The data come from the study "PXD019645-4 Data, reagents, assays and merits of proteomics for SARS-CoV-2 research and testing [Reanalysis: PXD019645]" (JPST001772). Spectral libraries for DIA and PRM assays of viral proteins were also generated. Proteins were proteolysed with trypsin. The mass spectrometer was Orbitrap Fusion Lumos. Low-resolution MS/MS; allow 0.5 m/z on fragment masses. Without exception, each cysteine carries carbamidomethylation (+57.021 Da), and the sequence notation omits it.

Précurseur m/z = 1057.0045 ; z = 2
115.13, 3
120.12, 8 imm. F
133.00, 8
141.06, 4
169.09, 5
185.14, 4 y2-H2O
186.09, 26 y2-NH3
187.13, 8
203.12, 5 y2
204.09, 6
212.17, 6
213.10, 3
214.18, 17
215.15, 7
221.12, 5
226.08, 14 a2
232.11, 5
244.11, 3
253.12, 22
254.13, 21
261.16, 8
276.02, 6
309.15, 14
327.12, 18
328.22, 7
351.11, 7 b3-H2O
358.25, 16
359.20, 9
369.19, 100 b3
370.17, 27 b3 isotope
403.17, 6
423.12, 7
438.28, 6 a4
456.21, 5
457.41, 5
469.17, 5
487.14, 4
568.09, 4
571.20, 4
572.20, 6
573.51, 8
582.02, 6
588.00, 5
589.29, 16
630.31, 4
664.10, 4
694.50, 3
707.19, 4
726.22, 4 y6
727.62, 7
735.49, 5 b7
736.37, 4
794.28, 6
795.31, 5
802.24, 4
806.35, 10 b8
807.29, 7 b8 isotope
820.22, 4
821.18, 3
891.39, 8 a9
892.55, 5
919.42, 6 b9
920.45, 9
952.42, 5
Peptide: RPDPPTAALNEPQTFDCAL
ID confidence: almost certain, 99%
Mods: only the fixed ones
Molecular formula: C91H141N25O31S
Share of listed intensity explained: 40%
Backbone bonds with an ion: 6 of 18
Observed mass: 2111.994 Da
Residues the ladder does not order: R1-D3, P4-A7, N10-Q13, T14-C17, A18-L19